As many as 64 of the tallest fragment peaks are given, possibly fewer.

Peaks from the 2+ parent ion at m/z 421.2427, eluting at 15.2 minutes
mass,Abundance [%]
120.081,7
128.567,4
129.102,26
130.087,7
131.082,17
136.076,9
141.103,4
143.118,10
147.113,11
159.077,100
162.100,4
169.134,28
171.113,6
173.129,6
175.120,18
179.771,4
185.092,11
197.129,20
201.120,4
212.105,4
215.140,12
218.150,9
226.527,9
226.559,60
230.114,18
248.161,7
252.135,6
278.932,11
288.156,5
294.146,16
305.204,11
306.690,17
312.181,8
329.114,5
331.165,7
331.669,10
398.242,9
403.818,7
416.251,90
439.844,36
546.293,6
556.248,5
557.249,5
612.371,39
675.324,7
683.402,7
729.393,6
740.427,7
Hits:
#1 TGAPVPTAK, probability 99%
Elemental formula: C37H64N10O12
Error: +0.4 ppm
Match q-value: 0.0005
Peptide ends: one end was not made by the enzyme
Order not shown by the fragments: P4-V5, P6-T7
Peaks accounted for: 129.102 (y1-H2O), 130.087 (y1-NH3), 131.082 (a2), 147.113 (y1), 159.077 (b2), 169.134 (int PV-CO), 197.129 (int PV), 212.105 (b3-H2O), 218.150 (y2), 230.114 (b3), 306.690 (y6++), 398.242 (y4-H2O), 416.251 (y4), 612.371 (y6), 683.402 (y7), 740.427 (y8)

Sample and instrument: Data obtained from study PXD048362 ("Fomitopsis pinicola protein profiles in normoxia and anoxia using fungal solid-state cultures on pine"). The sample derives from Fomitopsis pinicola. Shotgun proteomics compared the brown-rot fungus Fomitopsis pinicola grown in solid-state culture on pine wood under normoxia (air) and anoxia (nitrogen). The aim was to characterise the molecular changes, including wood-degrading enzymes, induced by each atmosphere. The digest was prepared with trypsin. Acquisition was done on Orbitrap Exploris 480.